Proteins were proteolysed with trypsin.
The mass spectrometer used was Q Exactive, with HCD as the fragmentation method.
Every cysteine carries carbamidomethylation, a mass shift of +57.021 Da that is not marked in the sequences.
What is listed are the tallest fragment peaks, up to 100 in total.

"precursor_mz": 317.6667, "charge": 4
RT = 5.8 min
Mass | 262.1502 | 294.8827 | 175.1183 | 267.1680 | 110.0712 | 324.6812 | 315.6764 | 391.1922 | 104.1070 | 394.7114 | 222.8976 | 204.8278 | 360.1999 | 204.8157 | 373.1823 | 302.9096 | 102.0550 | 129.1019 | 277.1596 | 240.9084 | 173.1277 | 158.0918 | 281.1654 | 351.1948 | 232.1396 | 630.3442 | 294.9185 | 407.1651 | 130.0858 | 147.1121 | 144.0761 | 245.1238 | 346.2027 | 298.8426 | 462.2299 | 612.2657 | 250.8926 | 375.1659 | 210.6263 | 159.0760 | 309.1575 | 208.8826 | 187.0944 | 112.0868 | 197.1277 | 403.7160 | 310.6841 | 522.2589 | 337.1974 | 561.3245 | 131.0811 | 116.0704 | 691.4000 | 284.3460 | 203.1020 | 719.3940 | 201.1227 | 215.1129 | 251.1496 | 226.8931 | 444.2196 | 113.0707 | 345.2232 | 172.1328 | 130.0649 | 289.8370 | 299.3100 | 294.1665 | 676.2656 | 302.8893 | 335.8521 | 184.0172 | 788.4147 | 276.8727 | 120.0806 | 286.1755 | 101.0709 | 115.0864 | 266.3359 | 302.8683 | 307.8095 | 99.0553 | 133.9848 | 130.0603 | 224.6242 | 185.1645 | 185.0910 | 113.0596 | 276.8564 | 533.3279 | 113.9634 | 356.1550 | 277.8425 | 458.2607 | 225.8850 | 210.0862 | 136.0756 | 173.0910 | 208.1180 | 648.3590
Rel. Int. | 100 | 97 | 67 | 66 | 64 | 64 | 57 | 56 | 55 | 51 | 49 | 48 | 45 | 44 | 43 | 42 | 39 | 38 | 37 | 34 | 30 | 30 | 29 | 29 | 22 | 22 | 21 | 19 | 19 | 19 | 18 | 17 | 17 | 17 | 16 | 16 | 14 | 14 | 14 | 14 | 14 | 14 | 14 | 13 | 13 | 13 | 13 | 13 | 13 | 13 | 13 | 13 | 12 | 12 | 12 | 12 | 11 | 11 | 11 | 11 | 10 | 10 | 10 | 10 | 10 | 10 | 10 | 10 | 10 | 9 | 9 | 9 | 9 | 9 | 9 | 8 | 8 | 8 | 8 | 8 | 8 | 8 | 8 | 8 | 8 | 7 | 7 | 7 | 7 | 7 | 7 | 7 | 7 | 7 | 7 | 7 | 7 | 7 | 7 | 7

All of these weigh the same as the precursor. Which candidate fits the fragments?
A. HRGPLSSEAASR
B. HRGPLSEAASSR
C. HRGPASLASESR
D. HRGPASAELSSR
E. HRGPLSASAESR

The peptide is HRGPLSASAESR (E). Per candidate, the matched b and y ions number 9 for A, 9 for B, 8 for C, 5 for D and 13 for E.

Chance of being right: 99%
Ion assignments:
175.12  y1
262.15  y2
391.19  y3
462.23  y4
294.17  b2
224.62  b4 2+
561.32  b5
281.17  b5 2+
648.36  b6
324.68  b6 2+
719.39  b7
360.20  b7 2+
403.72  b8 2+
158.09  y1-NH3
245.12  y2-NH3
373.18  y3-H2O
187.09  y3-H2O 2+
444.22  y4-H2O
630.34  b6-H2O
315.68  b6-H2O 2+
788.41  b8-H2O
394.71  b8-H2O 2+
533.33  a5
691.40  a7
102.06  immonium E
110.07  immonium H
112.09  immonium R-NH3